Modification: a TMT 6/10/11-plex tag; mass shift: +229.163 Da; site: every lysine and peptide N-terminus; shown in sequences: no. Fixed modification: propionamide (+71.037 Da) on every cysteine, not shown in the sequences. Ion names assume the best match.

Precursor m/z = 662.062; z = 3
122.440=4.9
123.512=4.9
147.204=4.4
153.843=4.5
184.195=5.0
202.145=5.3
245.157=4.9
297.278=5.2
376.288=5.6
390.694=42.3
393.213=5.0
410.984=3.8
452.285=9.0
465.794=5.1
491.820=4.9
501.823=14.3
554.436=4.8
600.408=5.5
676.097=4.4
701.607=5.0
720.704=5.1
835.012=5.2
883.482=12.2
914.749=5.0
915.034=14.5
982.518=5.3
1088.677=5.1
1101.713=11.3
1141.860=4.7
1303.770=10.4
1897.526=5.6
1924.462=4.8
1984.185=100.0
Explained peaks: 883.482 (y6); 452.285 (b4(2+)); 501.823 (b5(2+)); 1101.713 (b6); 1303.770 (b8); 1984.185 (precursor)
First choice: KSTQVVSDAAYK, 0.90
PTMs: only the fixed ones
Monoisotopic mass: 1983.1609 Da
Bonds covered: 4 of 11
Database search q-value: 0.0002
Protein: LIM zinc-binding domain-containing Nebulette (Nebl, Q9DC07)
Observed mass: 1983.164 Da
Stretches of unproven order: K1-Q4, S7-D8, A9-K12

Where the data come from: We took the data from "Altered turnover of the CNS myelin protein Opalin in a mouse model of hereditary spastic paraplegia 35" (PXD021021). In terms of species, the sample is from Mus musculus. Conditions of this sample: material: brain myelin; mixed conditions: wild type and FA2H knockout at 6, 13 and 17 months. Digestion protease: trypsin. The instrument used was LTQ Orbitrap Velos. Fragments with a clear isotope pattern were recalculated as singly charged ions.